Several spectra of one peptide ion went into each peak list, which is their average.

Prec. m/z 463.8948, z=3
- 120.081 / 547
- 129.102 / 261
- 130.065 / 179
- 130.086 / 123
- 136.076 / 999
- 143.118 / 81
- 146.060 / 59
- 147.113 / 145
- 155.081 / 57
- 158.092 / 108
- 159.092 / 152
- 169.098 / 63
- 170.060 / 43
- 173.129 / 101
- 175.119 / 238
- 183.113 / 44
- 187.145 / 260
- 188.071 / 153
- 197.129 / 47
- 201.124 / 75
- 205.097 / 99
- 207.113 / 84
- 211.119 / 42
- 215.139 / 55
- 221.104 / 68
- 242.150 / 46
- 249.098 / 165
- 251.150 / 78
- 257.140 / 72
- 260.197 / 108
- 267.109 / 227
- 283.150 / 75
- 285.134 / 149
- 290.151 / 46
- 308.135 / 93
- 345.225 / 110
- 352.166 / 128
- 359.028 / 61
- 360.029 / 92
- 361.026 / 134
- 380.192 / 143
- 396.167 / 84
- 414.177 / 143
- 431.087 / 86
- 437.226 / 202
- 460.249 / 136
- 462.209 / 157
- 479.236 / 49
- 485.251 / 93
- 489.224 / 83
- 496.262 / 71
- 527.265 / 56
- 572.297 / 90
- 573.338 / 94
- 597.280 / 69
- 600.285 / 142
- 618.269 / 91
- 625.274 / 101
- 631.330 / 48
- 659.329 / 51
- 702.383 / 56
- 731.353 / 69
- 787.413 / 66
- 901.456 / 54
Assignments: Imm-F = 120.081; Imm-Y = 136.076; a2 = 158.092; Imm-W = 159.092; y1 = 205.097; b4-H2O 2+ = 211.119; y2 = 352.166; internal LEH = 380.192; internal EHF-H2O = 396.167; internal EHF = 414.177; b5-NH3 = 479.236; y3 = 489.224; b5 = 496.262; internal LEHF = 527.265; y4 = 618.269; a6 = 631.330; b6 = 659.329; y5 = 731.353; b8 = 901.456
Plausible peptides:
1) NARPGYLEHFW (firm)
Monoisotopic mass: 1388.6626 Da
Bond coverage: 6 of 10
Protein: Superoxide dismutase [Fe] (sodB, P0AGD3)
Organism: Escherichia coli

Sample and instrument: Material from Escherichia coli was analysed. Precursor fragmentation: HCD.